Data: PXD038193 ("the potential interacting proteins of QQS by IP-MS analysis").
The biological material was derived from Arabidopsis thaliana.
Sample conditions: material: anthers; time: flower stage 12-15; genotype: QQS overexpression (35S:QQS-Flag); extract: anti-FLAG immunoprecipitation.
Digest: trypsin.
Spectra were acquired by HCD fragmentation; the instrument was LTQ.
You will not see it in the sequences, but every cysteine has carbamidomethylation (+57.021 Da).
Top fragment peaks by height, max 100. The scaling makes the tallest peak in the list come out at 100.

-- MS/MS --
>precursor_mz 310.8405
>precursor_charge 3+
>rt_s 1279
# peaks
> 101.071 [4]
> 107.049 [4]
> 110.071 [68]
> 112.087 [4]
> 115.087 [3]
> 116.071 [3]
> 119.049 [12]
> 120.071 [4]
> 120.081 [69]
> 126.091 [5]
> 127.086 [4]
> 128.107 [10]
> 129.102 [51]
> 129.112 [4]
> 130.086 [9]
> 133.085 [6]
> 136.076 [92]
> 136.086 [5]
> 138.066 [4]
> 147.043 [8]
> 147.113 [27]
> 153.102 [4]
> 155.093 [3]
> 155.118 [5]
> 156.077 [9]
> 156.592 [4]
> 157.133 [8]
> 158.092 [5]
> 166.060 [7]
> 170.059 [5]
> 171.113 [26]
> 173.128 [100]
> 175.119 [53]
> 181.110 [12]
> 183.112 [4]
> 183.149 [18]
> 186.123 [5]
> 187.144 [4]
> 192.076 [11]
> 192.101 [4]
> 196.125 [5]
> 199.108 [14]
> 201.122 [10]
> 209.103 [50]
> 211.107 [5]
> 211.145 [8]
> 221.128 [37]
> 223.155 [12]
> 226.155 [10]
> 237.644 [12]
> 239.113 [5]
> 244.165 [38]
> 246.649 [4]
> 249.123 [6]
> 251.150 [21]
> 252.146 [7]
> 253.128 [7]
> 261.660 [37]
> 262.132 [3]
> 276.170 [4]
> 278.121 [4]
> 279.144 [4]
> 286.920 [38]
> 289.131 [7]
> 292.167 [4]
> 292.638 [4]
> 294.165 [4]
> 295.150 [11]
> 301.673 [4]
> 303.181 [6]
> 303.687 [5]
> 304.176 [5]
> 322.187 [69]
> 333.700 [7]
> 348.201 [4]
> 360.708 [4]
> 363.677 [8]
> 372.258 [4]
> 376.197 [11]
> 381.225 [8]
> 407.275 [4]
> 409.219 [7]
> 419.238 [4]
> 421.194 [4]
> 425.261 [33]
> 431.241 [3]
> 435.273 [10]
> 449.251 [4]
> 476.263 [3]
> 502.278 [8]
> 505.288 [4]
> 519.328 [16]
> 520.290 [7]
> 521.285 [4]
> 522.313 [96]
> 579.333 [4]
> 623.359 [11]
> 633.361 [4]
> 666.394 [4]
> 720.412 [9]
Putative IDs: no peptide assigned
Neutral mass: 929.500 Da